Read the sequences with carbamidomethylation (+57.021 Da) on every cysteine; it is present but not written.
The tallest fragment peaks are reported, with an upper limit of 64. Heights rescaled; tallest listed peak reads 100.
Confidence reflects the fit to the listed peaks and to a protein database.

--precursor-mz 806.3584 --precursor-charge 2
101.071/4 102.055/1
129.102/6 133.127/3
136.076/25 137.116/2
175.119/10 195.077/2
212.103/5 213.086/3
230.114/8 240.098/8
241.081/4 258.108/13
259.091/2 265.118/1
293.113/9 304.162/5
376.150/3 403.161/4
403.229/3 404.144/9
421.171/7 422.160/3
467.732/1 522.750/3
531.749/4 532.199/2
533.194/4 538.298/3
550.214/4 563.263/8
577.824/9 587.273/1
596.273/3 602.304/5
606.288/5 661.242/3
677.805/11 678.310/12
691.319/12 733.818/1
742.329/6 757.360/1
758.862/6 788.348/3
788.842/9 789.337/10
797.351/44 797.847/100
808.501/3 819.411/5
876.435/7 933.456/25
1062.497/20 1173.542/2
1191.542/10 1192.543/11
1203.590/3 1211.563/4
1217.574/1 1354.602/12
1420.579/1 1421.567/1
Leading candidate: QEYEEGGKQCVER - 0.99
Mods: only the fixed ones | Elemental formula: C65H102N20O26S | Calculated monoisotopic mass: 1610.6995 Da | Explained intensity: 81% | Precursor neutral mass: 1610.702 Da
Matched peaks: 797.847 [parent-NH3^2], 797.351 [parent-H2O^2], 136.076 [imm(Y)], 933.456 [y8], 1062.497 [y9], 258.108 [b2], 1354.602 [y11], 678.310 [y11^2 13C], 691.319 [y5], 1192.543 [y10 13C], 677.805 [y11^2], 1191.542 [y10], 175.119 [y1], 404.144 [b3-NH3], 293.113 [internal-EY], 230.114 [a2], 563.263 [y4], 240.098 [b2-H2O], 876.435 [y7], 421.171 [b3], 742.329 [y12^2], 304.162 [y2], 819.411 [y6], 531.749 [y9^2], 550.214 [b4], 403.161 [b3-H2O], 101.071 [a1], 241.081 [b2-NH3], 596.273 [y10^2], 403.229 [y3], 661.242 [b5-H2O], 522.750 [y9-H2O^2], 259.091 [internal-EE], 532.199 [b4-H2O], 587.273 [y10-H2O^2], 733.818 [y12-NH3^2], 265.118 [internal-EY-CO], 102.055 [imm(E)], 1420.579 [b12-NH3]

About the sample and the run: Sample origin: Homo sapiens. Conditions of this sample: extract: whole proteome; method: triplex SILAC (light/medium/heavy), basic reversed-phase fractionation, Q Exactive; silac mix: light lenalidomide 1 uM, medium lenalidomide 10 uM, heavy DMSO; fraction: 04. Protease for the digest: trypsin. Dissociation method: HCD.